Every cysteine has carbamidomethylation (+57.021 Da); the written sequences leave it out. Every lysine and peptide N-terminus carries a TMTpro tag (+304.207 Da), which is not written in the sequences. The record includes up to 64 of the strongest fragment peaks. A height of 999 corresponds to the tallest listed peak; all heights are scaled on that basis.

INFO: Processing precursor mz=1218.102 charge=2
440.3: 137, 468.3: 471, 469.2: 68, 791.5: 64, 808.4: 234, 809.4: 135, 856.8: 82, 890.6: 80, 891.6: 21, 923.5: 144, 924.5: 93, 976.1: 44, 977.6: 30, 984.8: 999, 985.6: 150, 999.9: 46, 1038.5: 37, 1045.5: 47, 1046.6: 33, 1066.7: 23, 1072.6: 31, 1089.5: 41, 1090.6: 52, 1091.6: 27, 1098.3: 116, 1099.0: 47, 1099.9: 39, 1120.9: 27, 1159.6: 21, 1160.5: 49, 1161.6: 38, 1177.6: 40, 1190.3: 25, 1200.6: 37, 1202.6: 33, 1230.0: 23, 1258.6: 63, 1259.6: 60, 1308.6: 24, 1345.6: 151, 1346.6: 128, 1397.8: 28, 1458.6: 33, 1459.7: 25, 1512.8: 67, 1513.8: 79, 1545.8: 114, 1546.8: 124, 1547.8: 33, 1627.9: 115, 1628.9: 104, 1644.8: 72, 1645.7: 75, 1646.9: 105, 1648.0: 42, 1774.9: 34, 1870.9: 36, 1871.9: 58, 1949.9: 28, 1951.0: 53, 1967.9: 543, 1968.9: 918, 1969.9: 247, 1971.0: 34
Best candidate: YPPEVSISGYDDNWYLGR
Confidence: 99%
PTMs: only the fixed ones
Formula: C106[13C]7H160N24[15N]2O34
Calculated monoisotopic mass: 2434.1766 Da
Intensity explained: 66%
Source protein: Nectin-2 (NECTIN2, Q92692)
Residues: 259-276
Taxon: Homo sapiens
Residues the ladder does not order: P3-E4, G9-Y10, N13-R18
Fragment ions: 440.3 [a1+]; 468.3 [b1+]; 469.2 [b1+ 13C]; 791.5 [b4+]; 808.4 [y6+]; 809.4 [y6+ 13C]; 890.6 [b5+]; 891.6 [b5+ 13C]; 923.5 [y7+]; 924.5 [y7+ 13C]; 977.6 [b6+]; 984.8 [y17++]; 1038.5 [y8+]; 1072.6 [b7-H2O+]; 1090.6 [b7+]; 1091.6 [b7+ 13C]; 1159.6 [b8-H2O+]; 1177.6 [b8+]; 1258.6 [y10+]; 1259.6 [y10+ 13C]; 1345.6 [y11+]; 1346.6 [y11+ 13C]; 1397.8 [b10+]; 1458.6 [y12+]; 1459.7 [y12+ 13C]; 1512.8 [b11+]; 1513.8 [b11+ 13C]; 1545.8 [y13+]; 1546.8 [y13+ 13C]; 1627.9 [b12+]; 1628.9 [b12+ 13C]; 1644.8 [y14+]; 1645.7 [y14+ 13C]; 1870.9 [y16+]; 1949.9 [y17-H2O+]; 1951.0 [y17-NH3+]; 1967.9 [y17+]

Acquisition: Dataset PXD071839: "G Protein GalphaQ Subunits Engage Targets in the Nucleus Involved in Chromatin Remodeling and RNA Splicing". Organism(s): Homo sapiens. Recorded for this sample: strain: HEK293A; material: cells; extract: streptavidin pulldown of biotinylated proteins; multiplexed conditions: Galphaq(Q209L)-TurboID, Galphaq(wild type)-TurboID, TurboID-CaaX control. Cleaved with trypsin. Spectra were acquired by CID fragmentation; the instrument was Orbitrap Fusion. MS2 resolution: low (0.5 m/z tolerance).